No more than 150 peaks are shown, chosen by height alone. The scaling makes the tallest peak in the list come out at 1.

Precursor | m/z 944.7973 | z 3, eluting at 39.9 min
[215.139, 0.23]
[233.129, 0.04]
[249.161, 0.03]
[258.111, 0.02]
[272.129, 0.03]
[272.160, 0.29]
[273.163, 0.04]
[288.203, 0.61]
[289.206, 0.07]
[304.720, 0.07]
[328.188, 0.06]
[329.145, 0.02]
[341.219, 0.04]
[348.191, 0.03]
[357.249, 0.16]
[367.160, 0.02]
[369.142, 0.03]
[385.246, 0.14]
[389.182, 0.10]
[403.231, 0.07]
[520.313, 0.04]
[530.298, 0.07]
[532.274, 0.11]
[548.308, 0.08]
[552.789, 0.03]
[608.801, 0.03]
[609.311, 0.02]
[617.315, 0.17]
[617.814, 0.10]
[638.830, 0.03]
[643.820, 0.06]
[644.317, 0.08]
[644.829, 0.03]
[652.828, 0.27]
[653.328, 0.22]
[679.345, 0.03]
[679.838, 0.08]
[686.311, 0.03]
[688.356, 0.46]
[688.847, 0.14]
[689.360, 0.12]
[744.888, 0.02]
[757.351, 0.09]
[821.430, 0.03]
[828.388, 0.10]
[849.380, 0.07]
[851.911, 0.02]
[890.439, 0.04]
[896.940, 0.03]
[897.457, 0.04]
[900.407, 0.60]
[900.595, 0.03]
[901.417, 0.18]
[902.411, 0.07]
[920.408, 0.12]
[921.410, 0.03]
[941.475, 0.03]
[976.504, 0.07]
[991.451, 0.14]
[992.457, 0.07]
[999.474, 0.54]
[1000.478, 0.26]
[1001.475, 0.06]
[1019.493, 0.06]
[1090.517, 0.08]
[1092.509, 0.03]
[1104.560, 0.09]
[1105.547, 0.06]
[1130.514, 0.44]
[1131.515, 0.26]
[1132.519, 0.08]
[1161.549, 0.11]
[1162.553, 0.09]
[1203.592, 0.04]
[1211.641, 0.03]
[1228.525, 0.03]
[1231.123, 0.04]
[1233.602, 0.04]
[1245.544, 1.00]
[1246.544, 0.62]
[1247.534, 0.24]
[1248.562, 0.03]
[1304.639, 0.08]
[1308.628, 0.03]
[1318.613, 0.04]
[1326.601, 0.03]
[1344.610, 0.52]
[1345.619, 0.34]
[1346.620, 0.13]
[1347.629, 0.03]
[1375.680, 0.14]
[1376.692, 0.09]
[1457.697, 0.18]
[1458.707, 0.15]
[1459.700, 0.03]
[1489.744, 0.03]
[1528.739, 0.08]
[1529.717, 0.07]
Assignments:
- y2 +LR, 288.203
- y3 +D, 403.231
- y4 +E, 532.274
- y6 +GV, 688.356
- y8 +N(-nh3)D, 900.407
- y9 +V, 999.474
- y10 +M, 1130.514
- y11 +D, 1245.544
- y12 +V, 1344.610
- y13 +L, 1457.697
- y14 +A, 1528.739
- b2 +TL, 215.139
- b3 +G, 272.160
- b4 +L, 385.246
- b5 +Y, 548.308
- b9, 976.504
- b10 +Q, 1104.560
- b10(2+), 552.789
- b11 +E, 1233.602
- b11(2+), 617.315
- b12 +A, 1304.639
- b12(2+), 652.828
- b13 +A, 1375.680
- b14(2+) +L, 744.888
- y11-17, 1228.525
- y12-18, 1326.601
- b5-18, 530.298
- b11-17(2+), 608.801
- b12-18(2+), 643.820
- b12-17(2+), 644.317
- b13-18(2+), 679.345
- b13-17(2+), 679.838
- b21-18(2+), 1092.509
- a4, 357.249
- a5, 520.313
- int(LVD), 328.188
- int(QEA), 329.145
- int(VN(-nh3)DG), 369.142
- b3 M+1, 273.163
- y2 M+1, 289.206
- b11(2+) M+1, 617.814
- b12(2+) M+1, 653.328
- y6 M+1, 689.360
- y8 M+1, 901.417
- y9 M+1, 1000.478
- y9 M+2, 1001.475
- y10 M+1, 1131.515
- y10 M+2, 1132.519
- y11 M+1, 1246.544
- y12 M+1, 1345.619
- y12 M+2, 1346.620
- y12 M+3, 1347.629
- b13 M+1, 1376.692
- y13 M+1, 1458.707
- y13 M+2, 1459.700
Rank 1: TLGLYGKDQQEAALVDMVN(-nh3)DGVEDLR
ID confidence: 0.75
Runners-up: other (0.25)

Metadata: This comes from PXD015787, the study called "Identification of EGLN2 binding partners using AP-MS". Organism: Homo sapiens. The sample: material: cell lysate GST pull-down; extract: GST affinity purification, tryptic peptides. The peptides come from proteins digested with trypsin. Fragment spectra were generated by HCD and measured on Q Exactive.